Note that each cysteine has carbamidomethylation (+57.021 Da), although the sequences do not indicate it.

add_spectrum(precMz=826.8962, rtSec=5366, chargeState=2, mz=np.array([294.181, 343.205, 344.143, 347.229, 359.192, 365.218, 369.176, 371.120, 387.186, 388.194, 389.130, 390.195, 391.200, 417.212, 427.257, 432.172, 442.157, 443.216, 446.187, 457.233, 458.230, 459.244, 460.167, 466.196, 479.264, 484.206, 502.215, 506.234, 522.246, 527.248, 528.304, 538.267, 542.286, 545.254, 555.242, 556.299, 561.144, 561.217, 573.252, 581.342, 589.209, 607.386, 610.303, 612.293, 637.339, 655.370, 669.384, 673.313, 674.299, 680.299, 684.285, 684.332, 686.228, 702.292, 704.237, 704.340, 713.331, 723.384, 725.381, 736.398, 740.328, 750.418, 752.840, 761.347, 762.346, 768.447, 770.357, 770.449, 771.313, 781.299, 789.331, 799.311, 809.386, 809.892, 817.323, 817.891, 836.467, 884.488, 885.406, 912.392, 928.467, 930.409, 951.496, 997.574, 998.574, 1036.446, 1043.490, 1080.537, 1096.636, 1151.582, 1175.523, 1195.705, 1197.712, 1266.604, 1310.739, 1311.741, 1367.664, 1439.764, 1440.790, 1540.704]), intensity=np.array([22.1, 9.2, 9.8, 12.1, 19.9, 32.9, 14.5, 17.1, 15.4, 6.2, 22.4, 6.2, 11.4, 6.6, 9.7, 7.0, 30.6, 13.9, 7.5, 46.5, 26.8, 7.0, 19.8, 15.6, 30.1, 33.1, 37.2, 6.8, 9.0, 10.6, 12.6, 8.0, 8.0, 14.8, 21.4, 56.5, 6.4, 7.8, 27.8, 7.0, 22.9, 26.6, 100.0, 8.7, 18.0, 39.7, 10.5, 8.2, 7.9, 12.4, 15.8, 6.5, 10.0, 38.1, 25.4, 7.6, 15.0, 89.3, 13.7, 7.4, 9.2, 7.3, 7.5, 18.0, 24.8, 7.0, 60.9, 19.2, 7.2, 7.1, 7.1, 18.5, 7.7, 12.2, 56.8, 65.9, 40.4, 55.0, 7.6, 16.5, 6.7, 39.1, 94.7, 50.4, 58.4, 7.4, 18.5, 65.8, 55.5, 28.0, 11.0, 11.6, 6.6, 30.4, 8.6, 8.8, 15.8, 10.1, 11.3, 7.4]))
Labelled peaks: 294.18: y_2, 365.22: y_3, 479.26: y_4, 610.30: y_5, 723.38: y_6, 836.47: y_7, 951.50: y_8, 1080.54: y_9, 1151.58: y_10, 1266.60: y_11, 1367.66: y_12, 684.33: y_12^2, 770.36: y_14^2, 387.19: b_4, 502.22: b_5, 573.25: b_6, 702.29: b_7, 817.32: b_8, 930.41: b_9, 1043.49: b_10, 704.34: y_13-NH3^2, 761.35: y_14-H2O^2, 369.18: b_4-H2O, 484.21: b_5-H2O, 555.24: b_6-H2O, 684.29: b_7-H2O, 799.31: b_8-H2O, 912.39: b_9-H2O, 359.19: a_4, 545.25: a_6, 674.30: a_7, 789.33: a_8, 817.89: p-H2O^2, 389.13: int. N(+0.98)GTD
Possible sequences: {"LN(+0.98)GTDAEDILMNAFK": 0.90}
Chemical formula: C71H113N17O26S
Intensity explained: 52%
Cleavages seen: 12 of 14
Precursor neutral mass: 1651.778 Da

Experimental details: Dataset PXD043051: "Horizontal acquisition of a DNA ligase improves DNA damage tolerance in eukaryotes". The sample was obtained from Adineta vaga. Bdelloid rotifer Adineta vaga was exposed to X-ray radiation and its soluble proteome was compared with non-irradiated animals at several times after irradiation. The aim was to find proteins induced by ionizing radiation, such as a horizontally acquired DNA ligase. Sample details: material: whole animal soluble protein extract. The sample was digested using trypsin. The instrument in this experiment was timsTOF Pro.